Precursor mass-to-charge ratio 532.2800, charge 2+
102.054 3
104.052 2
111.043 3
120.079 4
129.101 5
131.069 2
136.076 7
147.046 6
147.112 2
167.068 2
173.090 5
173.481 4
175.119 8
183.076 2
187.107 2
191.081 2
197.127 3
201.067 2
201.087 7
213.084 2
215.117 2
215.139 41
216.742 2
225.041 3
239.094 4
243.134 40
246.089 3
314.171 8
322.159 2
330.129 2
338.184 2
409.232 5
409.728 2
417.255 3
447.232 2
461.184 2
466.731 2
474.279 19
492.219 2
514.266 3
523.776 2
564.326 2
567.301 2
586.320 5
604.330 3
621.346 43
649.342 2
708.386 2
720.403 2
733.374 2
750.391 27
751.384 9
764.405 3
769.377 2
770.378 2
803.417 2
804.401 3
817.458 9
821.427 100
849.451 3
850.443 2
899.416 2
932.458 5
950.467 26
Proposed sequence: LEAEFGK(+114.04)R
ID confidence: confident
Also possible: n/a
Mods: a diglycine remnant of ubiquitin on K7; Molecular formula: C46H74N14O15; Mass error: -0.3 ppm; Matched intensity: 73%; Bond coverage: 7 of 7; Source protein: Selenocysteine lyase (Scly, Q9JLI6); Taxon: Mus musculus; Order taken from the database: none
Peak identities: 175.119 y1 +R, 417.255 y2 +K(+114.04), 474.279 y3 +G, 621.346 y4 +F, 750.391 y5 +E, 821.427 y6 +A, 950.467 y7 +E, 243.134 b2 +LE, 314.171 b3 +A, 803.417 y6-18, 804.401 y6-17, 932.458 y7-18, 466.731 y7-18^2, 215.139 a2, 173.090 internal EA-28, 183.076 internal EA-18, 201.087 internal EA, 330.129 internal EAE, 447.232 internal FGK(+114.04), 102.054 imm E, 120.079 imm F

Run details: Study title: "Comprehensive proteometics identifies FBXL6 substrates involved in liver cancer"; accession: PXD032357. Species: Mus musculus. Sample details: material: liver tissue; health: hepatocellular carcinoma. Protease for the digest: trypsin. The spectra come from Orbitrap Fusion, and fragmentation was by HCD.